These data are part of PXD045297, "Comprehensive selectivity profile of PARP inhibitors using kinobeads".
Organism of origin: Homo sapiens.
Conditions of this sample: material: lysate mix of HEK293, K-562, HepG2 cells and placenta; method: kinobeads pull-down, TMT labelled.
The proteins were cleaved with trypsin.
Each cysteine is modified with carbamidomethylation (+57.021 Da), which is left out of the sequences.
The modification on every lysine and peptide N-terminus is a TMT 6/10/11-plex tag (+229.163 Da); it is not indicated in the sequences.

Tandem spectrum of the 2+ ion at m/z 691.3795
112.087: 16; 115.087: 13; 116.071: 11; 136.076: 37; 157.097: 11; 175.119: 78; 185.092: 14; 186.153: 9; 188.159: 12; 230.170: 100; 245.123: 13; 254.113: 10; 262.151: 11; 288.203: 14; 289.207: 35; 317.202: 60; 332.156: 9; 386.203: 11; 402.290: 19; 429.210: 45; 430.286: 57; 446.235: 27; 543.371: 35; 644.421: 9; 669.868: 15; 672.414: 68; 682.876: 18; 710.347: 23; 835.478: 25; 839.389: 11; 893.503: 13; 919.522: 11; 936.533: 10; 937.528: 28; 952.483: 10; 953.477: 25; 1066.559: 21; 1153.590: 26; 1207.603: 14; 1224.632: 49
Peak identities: 175.12 (y1); 262.15 (y2); 446.24 (y4); 710.35 (y6); 839.39 (y7); 317.20 (b1); 430.29 (b2); 543.37 (b3); 672.41 (b4); 835.48 (b5); 245.12 (y2-NH3); 332.16 (y3-NH3); 429.21 (y4-NH3); 289.21 (a1); 402.29 (a2); 644.42 (a4); 157.10 (internal-PS-CO); 185.09 (internal-PS); 112.09 (imm. R-NH3); 136.08 (imm. Y); 230.17 (tag ion)
Candidate: SLLEYTPSSR (near certain, 99%)
Elemental formula: C58[13C]4H101N14[15N]O20
Error: -0.5 ppm
Matched intensity: 69%
Protein match: Glycogen synthase kinase-3 alpha (GSK3A, P49840)
Protein's organism: Homo sapiens
Stretches of unproven order: P7-S8